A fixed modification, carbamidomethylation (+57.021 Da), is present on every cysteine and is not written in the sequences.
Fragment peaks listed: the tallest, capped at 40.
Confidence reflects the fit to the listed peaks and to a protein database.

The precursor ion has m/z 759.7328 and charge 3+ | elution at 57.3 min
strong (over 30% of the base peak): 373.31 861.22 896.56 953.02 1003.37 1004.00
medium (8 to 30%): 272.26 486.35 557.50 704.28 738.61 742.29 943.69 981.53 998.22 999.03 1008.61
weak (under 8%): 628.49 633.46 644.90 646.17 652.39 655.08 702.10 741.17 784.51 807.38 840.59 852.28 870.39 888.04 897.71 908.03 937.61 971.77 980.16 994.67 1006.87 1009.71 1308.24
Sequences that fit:
* TYAEDGFTLPAAAVIEAAITPR, confident, 99%
Modified residues: none
Elemental formula: C103H161N25O33
Bond coverage: 9 of 21
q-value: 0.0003
From protein: Aminotransferase (FXB42_14560, A0A5D0WI48)
Position in protein: 141-162
Neutral mass: 2276.177 Da
Residues the ladder does not order: T1-A3, E4-F7, T8-A13, I15-E16, P21-R22
Fragment ions:
m/z 272.26: y(2)+
m/z 373.31: y(3)+
m/z 486.35: y(4)+
m/z 557.50: y(5)+
m/z 628.49: y(6)+
m/z 655.08: b(13)++
m/z 704.28: b(14)++
m/z 738.61: y(15)-H2O++
m/z 784.51: b(7)+
m/z 840.59: y(17)-H2O++
m/z 861.22: b(17)++
m/z 896.56: b(18)++
m/z 953.02: b(19)++
m/z 971.77: y(19)++
m/z 981.53: b(9)-NH3+
m/z 994.67: b(20)-H2O++
m/z 998.22: y(20)-H2O++
m/z 1003.37: b(20)++

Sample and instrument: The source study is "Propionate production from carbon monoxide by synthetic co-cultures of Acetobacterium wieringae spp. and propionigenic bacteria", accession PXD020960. Organisms in this study: Acetobacterium wieringae and Anaerotignum neopropionicum DSM 3847. Sample details: strain: Acetobacterium wieringae strain JM + Anaerotignum neopropionicum DSM 3847; material: cell pellet; treatment: carbon monoxide with 20 mM acetate; medium: basal medium with 1 mM formate, 0.1 g/L yeast extract, 20 mM acetate, CO/N2/CO2 (50:30:20) headspace; time: day 4; extract: SDS lysate, in-gel trypsin digest; fraction: gel slice 1. Proteolysis: trypsin. These are CID spectra acquired on LTQ Orbitrap. Fragment tolerance: 0.5 m/z.